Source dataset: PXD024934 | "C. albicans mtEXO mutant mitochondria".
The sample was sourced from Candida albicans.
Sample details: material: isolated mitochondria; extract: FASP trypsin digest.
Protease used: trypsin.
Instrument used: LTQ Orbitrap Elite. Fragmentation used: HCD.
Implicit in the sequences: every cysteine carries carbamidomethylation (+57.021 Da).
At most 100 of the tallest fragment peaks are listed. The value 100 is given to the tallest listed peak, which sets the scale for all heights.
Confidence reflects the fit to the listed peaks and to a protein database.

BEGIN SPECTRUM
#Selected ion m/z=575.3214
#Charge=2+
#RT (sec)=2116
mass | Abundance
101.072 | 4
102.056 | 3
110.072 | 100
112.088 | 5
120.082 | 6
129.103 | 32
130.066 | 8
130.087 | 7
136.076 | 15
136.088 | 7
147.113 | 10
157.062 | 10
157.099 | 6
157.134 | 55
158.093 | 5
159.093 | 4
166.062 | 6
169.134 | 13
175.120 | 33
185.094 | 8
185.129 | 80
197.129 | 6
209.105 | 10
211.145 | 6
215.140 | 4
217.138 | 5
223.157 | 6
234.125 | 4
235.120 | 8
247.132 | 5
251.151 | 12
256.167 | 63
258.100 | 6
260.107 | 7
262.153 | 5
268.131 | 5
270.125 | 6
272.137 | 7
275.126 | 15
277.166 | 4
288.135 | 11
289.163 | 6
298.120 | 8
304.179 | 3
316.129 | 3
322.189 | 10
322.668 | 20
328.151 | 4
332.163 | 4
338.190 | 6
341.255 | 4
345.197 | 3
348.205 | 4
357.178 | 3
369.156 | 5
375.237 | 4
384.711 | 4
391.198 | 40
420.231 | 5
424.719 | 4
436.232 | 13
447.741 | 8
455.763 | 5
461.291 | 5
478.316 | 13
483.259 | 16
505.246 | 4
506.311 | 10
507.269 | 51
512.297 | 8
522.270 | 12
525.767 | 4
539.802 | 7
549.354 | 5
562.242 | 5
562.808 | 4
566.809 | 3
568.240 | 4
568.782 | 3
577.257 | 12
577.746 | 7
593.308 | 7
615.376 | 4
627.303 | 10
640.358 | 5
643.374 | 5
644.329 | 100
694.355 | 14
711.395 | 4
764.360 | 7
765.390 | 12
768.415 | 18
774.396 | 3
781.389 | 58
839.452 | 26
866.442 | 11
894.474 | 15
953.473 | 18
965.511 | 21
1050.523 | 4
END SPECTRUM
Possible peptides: {"ALALHHAFNR": "99%"}
Mods: none | Formula: C52H80N18O12 | Theoretical neutral mass: 1148.6203 Da | Precursor mass error: +6.9 ppm | Explained intensity: 63% | Cleavages seen: 9 of 9 | From protein: Phosphatidyl synthase (CAALFM_C105160CA, A0A1D8PDH0) | Protein's organism: Candida albicans | Order taken from the database: none
Fragment matches: y1 +R = 175.120; y2 +N = 289.163; y3 +F = 436.232; y4 +A = 507.269; y5 +H = 644.329; y5^2 = 322.668; y6 +H = 781.389; y6^2 = 391.198; y7 +L = 894.474; y7^2 = 447.741; y8 +A = 965.511; y8^2 = 483.259; y9^2 +L = 539.802; b2 +AL = 185.129; b3 +A = 256.167; b5 +LH = 506.311; b6 +H = 643.374; b6^2 = 322.189; y1-17 = 158.093; y2-17 = 272.137; y5-17 = 627.303; y6-17 = 764.360; a2 = 157.134; a5 = 478.316; a6 = 615.376; p-17^2 = 566.809; internal-HA = 209.105; internal-LH-28 = 223.157; internal-HH-28 = 247.132; internal-LH = 251.151; internal-HH = 275.126; Imm-H = 110.072; Imm-R-17 = 112.088; Imm-F = 120.082
Likely co-fragmented peptide: VPSTATAPSYR/2 at m/z 575.30, with b2 = 197.129; y4 = 522.270; y5 = 593.308; y6 = 694.355; y7 = 765.390; y8 = 866.442; y9 = 953.473; y10 = 1050.523